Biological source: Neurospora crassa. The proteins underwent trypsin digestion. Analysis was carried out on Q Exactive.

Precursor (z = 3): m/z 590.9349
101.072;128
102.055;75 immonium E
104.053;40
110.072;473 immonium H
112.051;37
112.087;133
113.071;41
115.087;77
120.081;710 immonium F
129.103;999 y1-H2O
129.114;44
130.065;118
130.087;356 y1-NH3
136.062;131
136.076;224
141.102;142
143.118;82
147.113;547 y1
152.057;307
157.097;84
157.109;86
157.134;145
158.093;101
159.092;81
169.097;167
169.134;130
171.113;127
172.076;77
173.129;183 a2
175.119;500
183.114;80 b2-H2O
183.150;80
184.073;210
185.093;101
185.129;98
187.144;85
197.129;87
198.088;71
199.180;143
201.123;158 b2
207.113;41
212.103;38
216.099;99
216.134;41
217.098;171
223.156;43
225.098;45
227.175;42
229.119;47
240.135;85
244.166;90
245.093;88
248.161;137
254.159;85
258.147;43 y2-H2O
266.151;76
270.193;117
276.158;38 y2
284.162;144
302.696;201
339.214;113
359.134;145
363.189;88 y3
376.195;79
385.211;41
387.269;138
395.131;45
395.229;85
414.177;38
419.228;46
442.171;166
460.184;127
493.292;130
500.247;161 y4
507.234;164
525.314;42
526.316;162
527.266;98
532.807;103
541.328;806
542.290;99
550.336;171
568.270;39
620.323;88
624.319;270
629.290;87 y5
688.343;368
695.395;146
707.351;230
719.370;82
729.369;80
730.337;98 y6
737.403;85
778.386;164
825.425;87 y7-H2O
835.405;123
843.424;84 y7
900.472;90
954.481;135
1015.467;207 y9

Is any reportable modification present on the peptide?
Yes: phosphorylation on T5.

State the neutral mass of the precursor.
The neutral mass is 1769.783 Da, from (m/z − 1.00728) × 3.

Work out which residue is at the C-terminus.
K, that is, lysine.

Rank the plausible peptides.
LSFNT[Phospho]IGDLTEHSEK
Reliability: 0.85
Other possibilities: LS[Phospho]FNTIGDLTEHSEK (prob. 0.15)
Positional isomers that this scan does not fully resolve.

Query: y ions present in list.
y1, y2, y3, y4, y5, y6, y7 and y9.

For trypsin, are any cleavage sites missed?
It has none.

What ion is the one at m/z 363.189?
For m/z 363.189, the assignment is y3: the last 3 residues (SEK), charge 1+.

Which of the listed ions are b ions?
b2.